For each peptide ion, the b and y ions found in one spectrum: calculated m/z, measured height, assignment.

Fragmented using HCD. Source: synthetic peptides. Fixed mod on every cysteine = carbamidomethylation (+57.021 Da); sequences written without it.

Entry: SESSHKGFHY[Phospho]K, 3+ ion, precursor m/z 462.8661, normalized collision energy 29
(147.113 3) [y1],(217.082 24) [b2],(264.104 4) [y3 2+],(304.114 1) [b3],(366.149 2) [y5 2+],(390.142 15) [y2],(430.197 4) [y6 2+],(430.698 2) [b8 2+],
(498.726 20) [y7 2+],(499.228 12) [b9 2+],(527.201 7) [y3],(528.205 2) [b5],(542.242 14) [y8 2+],(585.758 100) [y9 2+],(650.280 9) [y10 2+],(674.270 3) [y4],
(731.291 22) [y5],(859.386 11) [y6],(860.390 5) [b8],(996.445 2) [y7]

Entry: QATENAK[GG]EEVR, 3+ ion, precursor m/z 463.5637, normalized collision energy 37
(175.119 25) [y1],(200.103 3) [b2],(274.187 44) [y2],(301.151 1) [b3],(387.709 4) [y5 2+],(403.230 32) [y3],(423.227 6) [y6 2+],(429.209 1) [b7 2+],
(532.273 100) [y4],(774.410 16) [y5],(845.448 11) [y6],(959.490 8) [y7],(1088.533 2) [y8]

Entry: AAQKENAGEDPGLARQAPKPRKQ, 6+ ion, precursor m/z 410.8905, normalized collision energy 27
(143.081 9) [b2],(147.076 7) [y1],(264.666 2) [y4 2+],(271.140 2) [b3],(321.664 1) [b6 2+],(377.240 4) [y6 2+],(385.693 1) [b8 2+],(393.907 7) [y10 3+],
(431.602 13) [y11 3+],(450.215 2) [b9 2+],(450.609 41) [y12 3+],(482.960 100) [y13 3+],(507.728 3) [b10 2+],(521.302 10) [y14 3+],(528.325 20) [y4],(564.316 4) [y15 3+],
(583.324 8) [y16 3+],(590.357 6) [y10 2+],(607.003 2) [y17 3+],(642.321 3) [b6],(646.899 5) [y11 2+],(656.420 1) [y5],(675.410 15) [y12 2+],(713.358 2) [b7],
(723.936 14) [y13 2+],(753.473 6) [y6],(770.379 3) [b8],(781.450 2) [y14 2+]

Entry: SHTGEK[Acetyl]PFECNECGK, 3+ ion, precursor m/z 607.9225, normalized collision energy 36
(147.113 11) [y1],(204.134 16) [y2],(225.098 63) [b2],(326.146 22) [b3],(341.661 23) [b6 2+],(364.165 50) [y3],(383.167 5) [b4],(390.188 9) [b7 2+],
(493.208 22) [y4],(512.210 33) [b5],(570.726 9) [y9 2+],(607.250 27) [y5],(682.315 100) [b6],(767.281 51) [y6],(896.324 49) [y7],(926.437 3) [b8],
(1043.392 26) [y8],(1140.445 21) [y9]

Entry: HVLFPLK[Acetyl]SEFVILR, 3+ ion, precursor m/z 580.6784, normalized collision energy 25
(175.119 5) [y1],(237.135 6) [b2],(288.203 9) [y2],(297.674 14) [b5 2+],(324.216 3) [y5 2+],(350.219 5) [b3],(354.216 2) [b6 2+],(401.287 17) [y3],
(432.253 4) [y7 2+],(439.268 36) [b7 2+],(482.784 8) [b8 2+],(497.287 44) [b4],(500.355 22) [y4],(517.306 16) [y8 2+],(547.306 3) [b9 2+],(594.340 2) [b5],
(620.840 3) [b10 2+],(622.374 10) [y10 2+],(647.424 48) [y5],(670.374 3) [b11 2+],(707.424 30) [b6],(776.466 23) [y6],(863.499 100) [y7],(877.529 17) [b7],
(964.561 4) [b8],(1033.604 21) [y8],(1093.604 8) [b9],(1146.688 1) [y9],(1240.672 2) [b10]

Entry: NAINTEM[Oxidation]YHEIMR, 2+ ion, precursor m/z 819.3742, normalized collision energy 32
(175.119 30) [y1],(186.087 100) [b2],(299.171 61) [b3],(306.159 18) [y2],(419.243 24) [y3],(548.286 23) [y4],(613.271 12) [y9 2+],(670.292 41) [y10 2+],
(685.345 25) [y5],(726.834 35) [y11 2+],(762.353 12) [y12 2+],(848.408 25) [y6],(995.444 18) [y7],(1124.486 16) [y8],(1219.505 8) [b10],(1225.534 15) [y9],
(1339.577 44) [y10]

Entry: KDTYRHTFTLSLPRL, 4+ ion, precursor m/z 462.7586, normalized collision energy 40
(132.102 3) [y1],(193.132 6) [y3 2+],(244.129 4) [b2],(249.674 1) [y4 2+],(288.203 5) [y2],(385.256 100) [y3],(401.204 7) [b6 2+],(451.728 11) [b7 2+],
(498.340 16) [y4],(508.240 2) [b4],(525.262 14) [b8 2+],(575.786 10) [b9 2+],(585.372 57) [y5],(632.328 2) [b10 2+],(664.341 3) [b5],(675.844 2) [b11 2+],
(698.456 6) [y6],(799.504 2) [y7],(801.400 2) [b6],(902.448 1) [b7]

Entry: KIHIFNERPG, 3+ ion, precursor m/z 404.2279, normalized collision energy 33
(173.092 25) [y2],(190.126 3) [b3 2+],(242.186 2) [b2],(246.668 1) [b4 2+],(320.202 2) [b5 2+],(329.193 18) [y3],(360.177 3) [y6 2+],(379.245 43) [b3],
(458.236 36) [y4],(485.249 16) [y8 2+],(492.329 12) [b4],(541.791 4) [y9 2+],(572.279 100) [y5],(639.398 1) [b5],(719.347 57) [y6],(832.431 14) [y7]

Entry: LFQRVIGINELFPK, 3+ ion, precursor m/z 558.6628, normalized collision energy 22
(147.113 2) [y1],(244.166 13) [y2],(261.160 17) [b2],(273.163 1) [b4 2+],(322.698 11) [b5 2+],(374.205 7) [y6 2+],(379.240 13) [b6 2+],(389.218 1) [b3],
(391.234 8) [y3],(407.750 8) [b7 2+],(430.747 4) [y7 2+],(459.258 3) [y8 2+],(464.292 7) [b8 2+],(504.318 7) [y4],(515.800 3) [y9 2+],(521.314 6) [b9 2+],
(545.319 2) [b4],(585.835 9) [b10 2+],(633.361 8) [y5],(642.377 7) [b11 2+],(643.385 10) [y11 2+],(644.388 17) [b5],(707.414 100) [y12 2+],(715.911 6) [b12 2+],
(747.404 32) [y6],(757.472 9) [b6],(780.948 36) [y13 2+],(814.493 18) [b7],(860.488 3) [y7],(917.509 32) [y8],(927.577 7) [b8],(1030.593 3) [y9],
(1170.663 1) [b10]

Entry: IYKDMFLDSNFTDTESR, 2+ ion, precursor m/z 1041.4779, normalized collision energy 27
(175.119 4) [y1],(262.151 20) [y2],(277.155 11) [b2],(391.194 8) [y3],(405.250 8) [b3],(492.241 34) [y4],(520.277 37) [b4],(607.268 10) [y5],
(651.317 29) [b5],(708.316 20) [y6],(798.385 42) [b6],(846.385 2) [b14 2+],(855.384 18) [y7],(903.404 100) [y15 2+],(911.470 31) [b7],(969.427 18) [y8],
(984.936 33) [y16 2+],(1026.496 35) [b8],(1056.459 64) [y9],(1113.529 6) [b9],(1171.486 73) [y10],(1227.571 5) [b10],(1284.570 59) [y11],(1374.640 2) [b11],
(1431.639 40) [y12],(1562.679 14) [y13],(1590.714 7) [b13],(1677.706 15) [y14],(1805.801 2) [y15]

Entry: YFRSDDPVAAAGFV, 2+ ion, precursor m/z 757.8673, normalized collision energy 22
(118.086 2) [y1],(265.155 38) [y2],(322.176 19) [y3],(393.213 23) [y4],(464.250 14) [y5],(467.240 3) [b3],(490.727 3) [b8 2+],(526.246 21) [b9 2+],
(535.287 12) [y6],(561.764 52) [b10 2+],(597.283 44) [b11 2+],(625.794 100) [b12 2+],(669.299 2) [b5],(676.336 2) [y13 2+],(699.328 44) [b13 2+],(731.409 6) [y8],
(784.326 14) [b6],(881.379 1) [b7],(980.447 20) [b8],(1051.484 25) [b9],(1122.521 30) [b10],(1193.559 25) [b11],(1204.596 1) [y12],(1250.580 38) [b12],
(1397.648 2) [b13]

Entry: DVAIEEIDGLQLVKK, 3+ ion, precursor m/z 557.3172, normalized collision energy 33
(147.113 18) [y1],(215.103 100) [b2],(275.208 34) [y2],(286.140 44) [b3],(374.276 17) [y3],(393.266 8) [y7 2+],(399.224 3) [b4],(450.779 9) [y8 2+],
(487.360 17) [y4],(507.321 17) [y9 2+],(571.843 17) [y10 2+],(615.419 16) [y5],(636.364 45) [y11 2+],(657.309 4) [b6],(692.906 24) [y12 2+],(728.424 40) [y13 2+],
(785.524 48) [y7],(900.551 81) [y8],(1013.635 44) [y9],(1142.678 34) [y10],(1271.721 31) [y11]

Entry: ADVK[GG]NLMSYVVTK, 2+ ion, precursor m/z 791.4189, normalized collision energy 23
(147.113 11) [y1],(248.160 38) [y2],(286.140 6) [b3],(347.229 39) [y3],(446.297 15) [y4],(528.278 49) [b4],(609.361 10) [y5],(642.321 15) [b5],
(648.853 62) [y10 2+],(696.393 34) [y6],(698.387 92) [y11 2+],(755.405 30) [b6],(755.900 10) [y12 2+],(827.433 55) [y7],(886.445 24) [b7],(940.517 35) [y8],
(973.477 6) [b8],(1054.560 100) [y9],(1136.541 11) [b9],(1235.609 28) [b10],(1296.698 13) [y10],(1334.677 23) [b11],(1435.725 9) [b12]